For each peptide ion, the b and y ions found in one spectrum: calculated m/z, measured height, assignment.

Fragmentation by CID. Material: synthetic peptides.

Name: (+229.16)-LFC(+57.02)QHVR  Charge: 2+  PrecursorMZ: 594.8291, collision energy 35
175.119: 190 <y1> / 274.187: 50 <y2> / 343.254: 280 <b1> / 411.246: 100 <y3> / 423.706: 50 <y6^2>
458.239: 1000 <b5^2> / 490.323: 160 <b2> / 507.773: 410 <b6^2> / 539.305: 130 <y4> / 650.353: 110 <b3>
699.336: 190 <y5> / 778.412: 280 <b4> / 846.404: 630 <y6> / 915.471: 400 <b5> / 1014.539: 510 <b6>

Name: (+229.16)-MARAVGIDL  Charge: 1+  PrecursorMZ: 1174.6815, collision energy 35
588.349: 30 <b3> / 758.454: 10 <b5> / 815.476: 10 <b6> / 928.560: 40 <b7> / 1043.587: 1000 <b8>

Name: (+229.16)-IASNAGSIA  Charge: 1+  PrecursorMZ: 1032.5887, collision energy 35
343.254: 90 <b1> / 414.291: 130 <b2> / 501.323: 110 <b3> / 615.366: 300 <b4> / 686.403: 330 <b5>
743.425: 270 <b6> / 830.457: 880 <b7> / 943.541: 1000 <b8>

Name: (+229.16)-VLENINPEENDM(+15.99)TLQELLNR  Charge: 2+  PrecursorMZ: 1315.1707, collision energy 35
402.246: 20 <y3> / 442.323: 110 <b2> / 515.330: 110 <y4> / 571.365: 290 <b3> / 644.373: 100 <y5>
685.408: 510 <b4> / 772.431: 120 <y6> / 798.492: 530 <b5> / 859.407: 10 <y14^2> / 885.515: 140 <y7>
912.535: 1000 <b6> / 972.970: 10 <y16^2> / 986.563: 110 <y8> / 1009.588: 40 <b7> / 1029.992: 10 <y17^2>
1133.598: 300 <y9> / 1138.631: 200 <b8> / 1151.055: 20 <y19^2> / 1248.625: 60 <y10> / 1267.673: 240 <b9>
1362.668: 120 <y11> / 1381.716: 100 <b10> / 1491.711: 110 <y12> / 1496.743: 530 <b11> / 1620.753: 40 <y13>
1643.778: 20 <b12> / 1717.806: 370 <y14> / 1744.826: 30 <b13> / 1831.849: 180 <y15> / 1857.910: 30 <b14>
1944.933: 40 <y16> / 1985.969: 30 <b15>

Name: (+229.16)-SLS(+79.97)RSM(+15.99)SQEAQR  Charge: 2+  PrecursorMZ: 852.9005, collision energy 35
303.178: 20 <y2> / 317.202: 110 <b1> / 374.215: 1000 <y3> / 430.286: 160 <b2> / 503.257: 220 <y4>
554.762: 120 <y9^2> / 597.285: 40 <b3> / 631.316: 410 <y5> / 638.261: 70 <y10^2> / 666.297: 60 <b9^2>
694.803: 110 <y11^2> / 718.348: 660 <y6> / 753.386: 320 <b4> / 765.845: 180 <b11^2> / 840.418: 50 <b5>
865.383: 150 <y7> / 952.415: 490 <y8> / 987.453: 150 <b6> / 1074.485: 50 <b7> / 1108.516: 520 <y9>
1202.544: 120 <b8> / 1275.515: 90 <y10> / 1331.586: 460 <b9> / 1388.599: 100 <y11> / 1402.624: 90 <b10>
1530.682: 360 <b11>

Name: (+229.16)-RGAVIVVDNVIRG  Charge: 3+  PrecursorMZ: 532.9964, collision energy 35
193.639: 10 <b1^2> / 232.140: 30 <y2> / 257.669: 30 <b3^2> / 307.203: 130 <b4^2> / 345.224: 130 <y3>
363.745: 440 <b5^2> / 386.271: 40 <b1> / 386.719: 10 <y7^2> / 413.279: 730 <b6^2> / 443.293: 30 <b2>
444.293: 170 <y4> / 462.813: 310 <b7^2> / 492.795: 60 <y9^2> / 514.330: 290 <b3> / 520.327: 1000 <b8^2>
542.330: 20 <y10^2> / 558.336: 610 <y5> / 577.348: 350 <b9^2> / 606.359: 10 <y12^2> / 613.398: 190 <b4>
626.882: 290 <b10^2> / 673.363: 520 <y6> / 683.424: 110 <b11^2> / 726.482: 210 <b5> / 772.431: 420 <y7>
825.551: 220 <b6> / 871.500: 150 <y8> / 924.619: 20 <b7> / 984.584: 30 <y9> / 1154.689: 10 <y11>

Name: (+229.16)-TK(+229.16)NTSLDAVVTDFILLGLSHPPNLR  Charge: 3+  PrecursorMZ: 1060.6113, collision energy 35
452.287: 23 <b4^2> / 467.267: 23 <y8^2> / 495.778: 34 <y9^2> / 499.299: 57 <y4> / 552.345: 23 <b6^2>
596.352: 414 <y5> / 609.858: 161 <b7^2> / 645.377: 69 <b8^2> / 665.404: 23 <y12^2> / 688.476: 46 <b2>
694.911: 172 <b9^2> / 733.410: 138 <y6> / 738.938: 80 <y13^2> / 744.445: 103 <b10^2> / 794.969: 103 <b11^2>
796.451: 57 <y14^2> / 802.519: 69 <b3> / 820.442: 230 <y7> / 846.975: 69 <y15^2> / 852.483: 345 <b12^2>
896.509: 57 <y16^2> / 903.566: 23 <b4> / 926.017: 345 <b13^2> / 933.526: 161 <y8> / 981.562: 46 <y18^2>
982.559: 575 <b14^2> / 990.548: 391 <y9> / 1039.101: 1000 <b15^2> / 1095.643: 161 <b16^2> / 1103.632: 149 <y10>
1124.154: 310 <b17^2> / 1139.134: 11 <y21^2> / 1180.696: 172 <b18^2> / 1189.658: 34 <y22^2> / 1216.716: 138 <y11>
1218.709: 103 <b7> / 1224.212: 80 <b19^2> / 1246.679: 92 <y23^2> / 1289.747: 57 <b8> / 1292.741: 230 <b20^2>
1329.800: 46 <y12> / 1341.268: 11 <b21^2> / 1388.815: 69 <b9> / 1389.794: 69 <b22^2> / 1425.308: 57 <y24^2>
1476.869: 46 <y13> / 1487.883: 69 <b10> / 1503.357: 80 <b24^2> / 1591.896: 69 <y14> / 1692.943: 46 <y15>
1703.958: 23 <b12> / 1792.012: 34 <y16> / 1851.026: 11 <b13> / 1962.117: 11 <y18> / 1964.110: 80 <b14>

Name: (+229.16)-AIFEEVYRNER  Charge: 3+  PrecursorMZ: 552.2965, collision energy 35
175.119: 150 <y1> / 287.656: 10 <y4^2> / 301.207: 80 <b1> / 304.162: 40 <y2> / 369.188: 30 <y5^2>
414.291: 200 <b2> / 418.204: 80 <y3> / 418.722: 780 <y6^2> / 483.244: 890 <y7^2> / 561.360: 190 <b3>
574.306: 10 <y4> / 619.343: 120 <b8^2> / 621.299: 70 <y9^2> / 676.364: 140 <b9^2> / 677.841: 160 <y10^2>
690.402: 540 <b4> / 737.369: 10 <y5> / 740.885: 1000 <b10^2> / 819.445: 590 <b5> / 918.513: 90 <b6>
1081.577: 10 <b7>

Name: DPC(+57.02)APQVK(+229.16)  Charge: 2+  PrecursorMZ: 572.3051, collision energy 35
350.731: 130 <y4^2> / 373.118: 110 <b3> / 376.276: 210 <y1> / 386.250: 20 <y5^2> / 444.155: 460 <b4>
466.265: 100 <y6^2> / 475.344: 70 <y2> / 514.792: 60 <y7^2> / 541.208: 260 <b5> / 603.403: 20 <y3>
669.266: 20 <b6> / 700.456: 1000 <y4> / 768.334: 110 <b7> / 771.493: 110 <y5> / 931.523: 10 <y6>

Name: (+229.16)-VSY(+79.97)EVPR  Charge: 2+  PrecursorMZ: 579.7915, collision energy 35
175.119: 60 <y1> / 272.172: 680 <y2> / 329.239: 150 <b1> / 371.240: 300 <y3> / 372.160: 90 <y5^2>
416.271: 30 <b2> / 500.283: 20 <y4> / 659.300: 20 <b3> / 743.312: 30 <y5> / 788.343: 560 <b4>
830.344: 280 <y6> / 887.411: 1000 <b5> / 984.464: 100 <b6>

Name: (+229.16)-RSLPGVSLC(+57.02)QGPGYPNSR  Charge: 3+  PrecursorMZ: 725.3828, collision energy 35
262.151: 20 <y2> / 293.697: 20 <b3^2> / 342.224: 70 <b4^2> / 347.169: 20 <y6^2> / 370.734: 20 <b5^2>
376.194: 80 <y3> / 386.271: 20 <b1> / 395.696: 60 <y7^2> / 420.269: 50 <b6^2> / 424.206: 20 <y8^2>
463.785: 200 <b7^2> / 473.247: 500 <y4> / 488.236: 20 <y9^2> / 520.327: 160 <b8^2> / 568.251: 40 <y10^2>
586.387: 260 <b3> / 600.342: 240 <b9^2> / 624.793: 40 <y11^2> / 636.310: 140 <y5> / 664.371: 450 <b10^2>
668.309: 60 <y12^2> / 683.440: 110 <b4> / 693.331: 1000 <y6> / 717.843: 10 <y13^2> / 740.462: 40 <b5>
741.408: 40 <b12^2> / 746.354: 20 <y14^2> / 769.919: 210 <b13^2> / 790.384: 390 <y7> / 839.530: 100 <b6>
847.406: 490 <y8> / 851.451: 420 <b14^2> / 894.939: 10 <y17^2> / 899.977: 50 <b15^2> / 926.562: 100 <b7>
956.999: 90 <b16^2> / 975.464: 160 <y9> / 1000.515: 90 <b17^2> / 1039.646: 100 <b8> / 1135.495: 120 <y10>
1199.677: 30 <b9> / 1248.579: 30 <y11> / 1327.735: 30 <b10> / 1335.611: 20 <y12> / 1384.757: 40 <b11>

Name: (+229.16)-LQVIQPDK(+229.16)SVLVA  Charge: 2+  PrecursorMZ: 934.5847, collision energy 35
343.254: 50 <b1> / 471.313: 120 <b2> / 529.326: 10 <y8^2> / 570.381: 140 <b3> / 593.356: 10 <y9^2>
649.898: 10 <y10^2> / 683.465: 190 <b4> / 690.934: 70 <b8^2> / 699.432: 40 <y11^2> / 734.450: 170 <b9^2>
763.461: 30 <y12^2> / 783.985: 470 <b10^2> / 811.524: 300 <b5> / 840.527: 790 <b11^2> / 845.566: 420 <y6>
890.061: 1000 <b12^2> / 908.577: 60 <b6> / 960.593: 20 <y7> / 1023.604: 230 <b7> / 1057.646: 250 <y8>
1185.704: 50 <y9> / 1298.788: 80 <y10> / 1380.861: 10 <b8> / 1397.857: 30 <y11> / 1525.915: 40 <y12>

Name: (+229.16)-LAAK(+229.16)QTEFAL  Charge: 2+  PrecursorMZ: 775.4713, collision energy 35
343.254: 120 <b1> / 414.291: 90 <b2> / 485.328: 160 <b3> / 536.350: 180 <b6^2> / 600.871: 1000 <b7^2>
674.405: 930 <b8^2> / 708.356: 10 <y6> / 709.924: 880 <b9^2> / 842.586: 60 <b4> / 970.645: 40 <b5>
1065.614: 70 <y7> / 1071.693: 20 <b6> / 1136.651: 90 <y8> / 1200.735: 30 <b7> / 1207.688: 150 <y9>